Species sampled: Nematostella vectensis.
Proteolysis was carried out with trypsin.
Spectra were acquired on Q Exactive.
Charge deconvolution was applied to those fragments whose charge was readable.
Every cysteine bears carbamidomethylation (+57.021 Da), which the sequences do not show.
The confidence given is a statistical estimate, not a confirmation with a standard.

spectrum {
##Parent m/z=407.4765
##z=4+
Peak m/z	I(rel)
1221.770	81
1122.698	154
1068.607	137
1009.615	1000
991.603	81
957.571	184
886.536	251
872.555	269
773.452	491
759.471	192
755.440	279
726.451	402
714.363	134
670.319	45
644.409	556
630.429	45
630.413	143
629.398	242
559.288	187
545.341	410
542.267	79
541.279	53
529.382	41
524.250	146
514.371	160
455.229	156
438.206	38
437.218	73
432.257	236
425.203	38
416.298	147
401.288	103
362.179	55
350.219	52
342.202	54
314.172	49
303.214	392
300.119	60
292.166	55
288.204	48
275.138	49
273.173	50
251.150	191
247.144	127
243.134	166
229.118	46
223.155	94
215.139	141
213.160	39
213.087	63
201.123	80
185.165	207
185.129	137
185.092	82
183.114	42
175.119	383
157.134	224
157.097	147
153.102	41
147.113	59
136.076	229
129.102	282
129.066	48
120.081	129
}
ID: KYYSQALEVLEKR [confident, 99%]
Molecular formula: C74H119N19O22 | Share of listed intensity explained: 52% | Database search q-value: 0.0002 | Protein's organism: Nematostella vectensis | Measured neutral mass: 1625.877 Da | Residues whose order the peaks leave open: K1-Y2, S4-Q5
Fragment ions: 175.12 is y1 | 303.21 is y2 | 432.26 is y3 | 545.34 is y4 | 273.17 is y4++ | 644.41 is y5 | 773.45 is y6 | 886.54 is y7 | 957.57 is y8 | 292.17 is b2 | 455.23 is b3 | 670.32 is b5 | 755.44 is y6-H2O | 1068.61 is y9-NH3 | 275.14 is b2-NH3 | 437.22 is b3-H2O | 438.21 is b3-NH3 | 524.25 is b4-H2O | 362.18 is b6-H2O++ | 157.13 is internal AL-CO | 185.13 is internal AL | 185.17 is internal VL-CO | 201.12 is internal EV-CO | 213.16 is internal VL | 215.14 is internal LE-CO | 229.12 is internal EV | 243.13 is internal LE | 314.17 is internal ALE | 342.20 is internal LEV | 136.08 is Imm-Y